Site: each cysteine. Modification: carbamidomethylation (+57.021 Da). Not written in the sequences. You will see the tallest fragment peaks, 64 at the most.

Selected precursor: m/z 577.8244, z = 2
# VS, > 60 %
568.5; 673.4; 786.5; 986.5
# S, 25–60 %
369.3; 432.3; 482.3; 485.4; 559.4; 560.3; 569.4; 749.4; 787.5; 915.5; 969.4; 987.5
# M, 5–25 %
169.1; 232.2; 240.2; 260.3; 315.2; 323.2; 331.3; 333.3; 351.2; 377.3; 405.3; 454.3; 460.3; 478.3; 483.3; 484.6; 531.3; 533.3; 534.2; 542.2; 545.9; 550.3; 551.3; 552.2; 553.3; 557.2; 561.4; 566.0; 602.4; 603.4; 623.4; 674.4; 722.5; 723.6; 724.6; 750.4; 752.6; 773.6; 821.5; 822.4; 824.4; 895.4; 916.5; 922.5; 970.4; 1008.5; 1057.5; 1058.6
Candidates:
  PAAELVNEAIK: very strong
Mods: none | Formula: C51H87N13O17 | Calculated mass: 1153.6343 Da | Mass error: -0.0 ppm | Bonds covered: 9 of 10 | Protein's organism: Magallana gigas | Measured neutral mass: 1153.634 Da | Cleavage: one end was not made by the enzyme | Order not shown by the fragments: V6-N7
Fragment annotation:
* 673.4 = y_6
* 986.5 = y_9
* 568.5 = p-H2O(2+)
* 786.5 = y_7
* 482.3 = b_5
* 987.5 = y_9 iso1
* 915.5 = y_8
* 369.3 = b_4
* 969.4 = y_9-NH3
* 787.5 = y_7 iso1
* 674.4 = y_6 iso1
* 1008.5 = b_10
* 1057.5 = y_10
* 240.2 = b_3
* 970.4 = y_9-NH3 iso1
* 916.5 = y_8 iso1
* 1058.6 = y_10 iso1
* 895.4 = b_9
* 483.3 = b_5 iso1
* 331.3 = y_3
* 351.2 = b_4-H2O
* 824.4 = b_8
* 460.3 = y_4
* 169.1 = b_2
* 260.3 = y_2

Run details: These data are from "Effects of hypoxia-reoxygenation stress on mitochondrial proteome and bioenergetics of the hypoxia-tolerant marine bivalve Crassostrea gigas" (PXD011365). The sample was obtained from Magallana gigas. The sample: material: gill mitochondria; extract: phosphoprotein-enriched mitochondrial proteins. Digestion enzyme: trypsin. MS2 resolution: low (0.5 m/z tolerance).